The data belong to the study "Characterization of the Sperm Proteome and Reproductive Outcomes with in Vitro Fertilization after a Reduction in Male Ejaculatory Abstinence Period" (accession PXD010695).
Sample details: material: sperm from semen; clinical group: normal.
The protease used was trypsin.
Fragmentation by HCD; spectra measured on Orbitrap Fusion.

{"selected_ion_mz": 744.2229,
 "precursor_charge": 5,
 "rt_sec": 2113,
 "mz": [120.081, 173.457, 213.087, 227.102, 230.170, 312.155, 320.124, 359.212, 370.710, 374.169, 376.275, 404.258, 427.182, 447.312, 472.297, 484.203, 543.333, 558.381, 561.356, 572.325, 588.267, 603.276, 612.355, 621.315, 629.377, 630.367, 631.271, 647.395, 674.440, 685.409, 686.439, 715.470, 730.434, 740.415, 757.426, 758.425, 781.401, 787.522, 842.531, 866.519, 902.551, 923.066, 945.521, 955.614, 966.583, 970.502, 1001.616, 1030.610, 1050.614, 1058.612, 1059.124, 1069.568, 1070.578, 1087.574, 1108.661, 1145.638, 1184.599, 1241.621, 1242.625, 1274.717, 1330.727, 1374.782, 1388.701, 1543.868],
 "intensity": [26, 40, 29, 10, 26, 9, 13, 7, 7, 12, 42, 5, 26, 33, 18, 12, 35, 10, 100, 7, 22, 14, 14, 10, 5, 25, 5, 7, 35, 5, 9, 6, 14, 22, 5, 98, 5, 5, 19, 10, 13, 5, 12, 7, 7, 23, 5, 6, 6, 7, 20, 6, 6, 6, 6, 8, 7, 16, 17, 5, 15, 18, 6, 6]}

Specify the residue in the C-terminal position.
K (lysine).

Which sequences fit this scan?
* [TMT6plex]-ELASQPDVDGFLVGGASLK[TMT6plex]PEFVDIINAK[TMT6plex] (almost certain)

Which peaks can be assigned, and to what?
120.081 immonium F | 213.087 internal PD | 227.102 internal PE | 230.170 tag ion | 312.155 internal PDV | 320.124 internal DGF | 359.212 b1+ | 374.169 internal PEF | 376.275 y1+ | 427.182 internal PDVD | 447.312 y2+ | 472.297 b2+ | 484.203 internal PDVDG | 543.333 b3+ | 558.381 internal SLK[TMT6plex] | 561.356 y3+ | 588.267 internal PEFVD | 612.355 b4-H2O+ | 630.367 b4+ | 631.271 internal PDVDGF | 674.440 y4+ | 730.434 a5+ | 740.415 b5-H2O+ | 758.425 b5+ | 787.522 y5+ | 866.519 y11++ | 902.551 y6+ | 923.066 y12++ | 966.583 y13++ | 970.502 b7+ | 1001.616 y7+ | 1030.610 y15++ | 1050.614 y16-NH3++ | 1059.124 y16++ | 1069.568 b8+ | 1070.578 b8+ isotope | 1108.661 y17++ | 1184.599 b9+ | 1241.621 b10+ | 1242.625 b10+ isotope | 1374.782 y10+ | 1388.701 b11+

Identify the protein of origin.
Triosephosphate isomerase (TPI1, P60174), residues 220 to 248.